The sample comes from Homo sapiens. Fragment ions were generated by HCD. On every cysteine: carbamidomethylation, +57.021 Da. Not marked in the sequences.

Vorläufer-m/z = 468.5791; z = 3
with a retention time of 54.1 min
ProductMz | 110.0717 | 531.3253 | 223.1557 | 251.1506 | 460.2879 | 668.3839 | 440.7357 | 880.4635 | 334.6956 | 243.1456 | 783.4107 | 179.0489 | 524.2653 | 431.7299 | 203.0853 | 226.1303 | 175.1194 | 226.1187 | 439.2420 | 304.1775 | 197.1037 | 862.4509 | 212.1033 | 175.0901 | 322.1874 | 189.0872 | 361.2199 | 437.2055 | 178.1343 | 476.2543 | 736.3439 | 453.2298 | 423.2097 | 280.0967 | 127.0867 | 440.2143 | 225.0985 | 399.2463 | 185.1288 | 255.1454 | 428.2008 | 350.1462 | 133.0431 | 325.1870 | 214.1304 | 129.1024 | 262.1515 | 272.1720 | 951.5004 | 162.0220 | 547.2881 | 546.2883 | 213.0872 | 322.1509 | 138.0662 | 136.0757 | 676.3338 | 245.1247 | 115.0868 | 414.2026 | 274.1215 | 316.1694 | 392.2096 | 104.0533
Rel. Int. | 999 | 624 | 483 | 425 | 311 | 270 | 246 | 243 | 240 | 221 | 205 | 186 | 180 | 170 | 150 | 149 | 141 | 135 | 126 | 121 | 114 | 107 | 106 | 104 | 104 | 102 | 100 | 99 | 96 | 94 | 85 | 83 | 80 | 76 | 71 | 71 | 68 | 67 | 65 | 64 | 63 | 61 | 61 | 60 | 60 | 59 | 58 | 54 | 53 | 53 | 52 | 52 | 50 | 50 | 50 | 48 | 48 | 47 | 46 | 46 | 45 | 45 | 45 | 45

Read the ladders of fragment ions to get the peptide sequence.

Precursor (3+) at m/z 468.5791: neutral mass 1402.715 Da.

Start at 19.018 (water plus a proton) and follow the y series from the C-terminus:
y1 175.1194: +156.1016 = R
y2 262.1515: +87.0321 = S
y3 361.2199: +99.0684 = V
y4 460.2879: +99.0680 = V
y5 531.3253: +71.0374 = A
y6 668.3839: +137.0586 = H
y7 783.4107: +115.0268 = perhaps D
y8 880.4635: +97.0528 = P
y9 951.5004: +71.0369 = A
End of the y ladder to MH+: 452.22 = unidentified residues

Starting from a proton (1.007), the b series reads from the N-terminus:
b2 251.1506: +250.1433 = a gap, perhaps H + L/I
b3 322.1874: +71.0368 = A
b4 453.2298: +131.0424 = M
b5 524.2653: +71.0355 = A
b7 736.3439: +212.0786 = a gap, perhaps D + P

Partial sequence: (250.1433 Da)AMAP(115.0268 Da)HAVVSR.

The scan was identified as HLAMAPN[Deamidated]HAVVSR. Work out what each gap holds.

Gap 250.1433 -> HL (250.143)
Gap 115.0268 -> N[Deamidated] (115.027)
The peptide's calculated mass is 1402.714 Da.

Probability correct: 0.99
What each peak is: 104.0533 is imm. M; 110.0717 is imm. H; 175.0901 is int(AM-CO); 175.1194 is y1; 185.1288 is int(LA); 203.0853 is int(AM); 213.0872 is int(PN[Deamidated]); 223.1557 is a2; 245.1247 is y2-NH3; 251.1506 is b2; 262.1515 is y2; 274.1215 is int(AMA); 304.1775 is b3-H2O; 316.1694 is int(LAM); 322.1874 is b3; 334.6956 is y6²⁺; 350.1462 is int(PN[Deamidated]H); 361.2199 is y3; 392.2096 is y7²⁺; 428.2008 is b8-H2O²⁺; 431.7299 is y8-H2O²⁺; 437.2055 is b8²⁺; 440.7357 is y8²⁺; 453.2298 is b4; 460.2879 is y4; 476.2543 is y9²⁺; 524.2653 is b5; 531.3253 is y5; 668.3839 is y6; 736.3439 is b7; 783.4107 is y7; 862.4509 is y8-H2O; 880.4635 is y8; 951.5004 is y9